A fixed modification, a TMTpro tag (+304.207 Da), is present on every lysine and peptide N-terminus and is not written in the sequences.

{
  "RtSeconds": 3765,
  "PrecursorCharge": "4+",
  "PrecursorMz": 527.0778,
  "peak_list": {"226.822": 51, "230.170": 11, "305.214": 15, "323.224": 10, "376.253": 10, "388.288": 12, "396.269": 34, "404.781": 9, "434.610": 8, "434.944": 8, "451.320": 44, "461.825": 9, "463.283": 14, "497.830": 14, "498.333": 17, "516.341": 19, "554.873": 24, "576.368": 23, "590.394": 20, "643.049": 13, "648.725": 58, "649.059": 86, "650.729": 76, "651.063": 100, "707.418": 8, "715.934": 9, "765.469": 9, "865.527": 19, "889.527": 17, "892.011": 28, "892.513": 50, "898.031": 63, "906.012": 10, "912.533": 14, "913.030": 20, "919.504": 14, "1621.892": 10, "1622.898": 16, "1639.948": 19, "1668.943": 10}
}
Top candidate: ASLVEDFKKR
Match probability: 0.99
Next best: -
Error: -0.2 ppm
Explained intensity: 19%
Bond coverage: 6 of 9
Protein match: Trigger factor (tig, Q6MH01)
Position in protein: 313-322
Protein's organism: Bdellovibrio bacteriovorus
Stretches of unproven order: F7-R10
Annotated peaks:
- whole tag, 305.214
- b1, 376.253
- y4³⁺, 396.269
- y5³⁺, 434.610
- y5³⁺+i, 434.944
- b2, 463.283
- b3, 576.368
- y2-NH3, 590.394
- y6-NH3²⁺, 707.418
- y6²⁺, 715.934
- y7²⁺, 765.469
- y9²⁺, 865.527
- b6, 919.504

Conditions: organism=Bdellovibrio bacteriovorus HD100. The sample: strain: HD100 and K-12 MG1655; material: cell pellet; genotype: wild type; medium: Ca/HEPES buffer. Digestion of the proteins employed trypsin. The peptides were measured on Orbitrap Fusion Lumos.